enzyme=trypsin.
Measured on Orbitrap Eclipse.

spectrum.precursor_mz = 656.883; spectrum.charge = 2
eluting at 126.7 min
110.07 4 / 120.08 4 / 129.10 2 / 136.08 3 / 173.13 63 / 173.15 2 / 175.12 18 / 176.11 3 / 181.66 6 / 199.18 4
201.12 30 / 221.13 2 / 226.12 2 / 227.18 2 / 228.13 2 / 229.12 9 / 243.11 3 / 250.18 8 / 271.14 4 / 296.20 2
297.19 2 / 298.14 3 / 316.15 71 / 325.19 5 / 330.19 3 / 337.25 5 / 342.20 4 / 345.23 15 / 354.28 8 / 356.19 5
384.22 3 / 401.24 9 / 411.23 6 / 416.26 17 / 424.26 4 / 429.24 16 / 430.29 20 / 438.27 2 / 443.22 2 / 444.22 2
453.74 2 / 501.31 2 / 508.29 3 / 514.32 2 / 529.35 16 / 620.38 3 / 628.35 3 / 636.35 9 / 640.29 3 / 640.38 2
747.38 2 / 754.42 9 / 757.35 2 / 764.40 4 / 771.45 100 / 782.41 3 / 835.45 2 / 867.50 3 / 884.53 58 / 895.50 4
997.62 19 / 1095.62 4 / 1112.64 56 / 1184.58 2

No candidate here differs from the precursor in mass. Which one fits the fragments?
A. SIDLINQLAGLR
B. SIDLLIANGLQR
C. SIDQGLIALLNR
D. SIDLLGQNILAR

SIDLINQLAGLR, labeled A. Matched b and y fragment ions: 11 for A, 9 for B, 6 for C and 8 for D.

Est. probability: 0.99
Explained peaks:
m/z 173.13: a2
m/z 175.12: y1
m/z 199.18: internal-LI-CO
m/z 201.12: b2
m/z 227.18: internal-LI
m/z 228.13: internal-IN
m/z 229.12: internal-ID
m/z 243.11: internal-NQ
m/z 298.14: b3-H2O
m/z 316.15: b3
m/z 342.20: internal-IDL
m/z 345.23: y3
m/z 356.19: internal-INQ
m/z 401.24: a4
m/z 411.23: b4-H2O
m/z 416.26: y4
m/z 429.24: b4
m/z 529.35: y5
m/z 640.38: y6-NH3
m/z 754.42: y7-NH3
m/z 771.45: y7
m/z 867.50: y8-NH3
m/z 884.53: y8
m/z 997.62: y9
m/z 1095.62: y10-NH3
m/z 1112.64: y10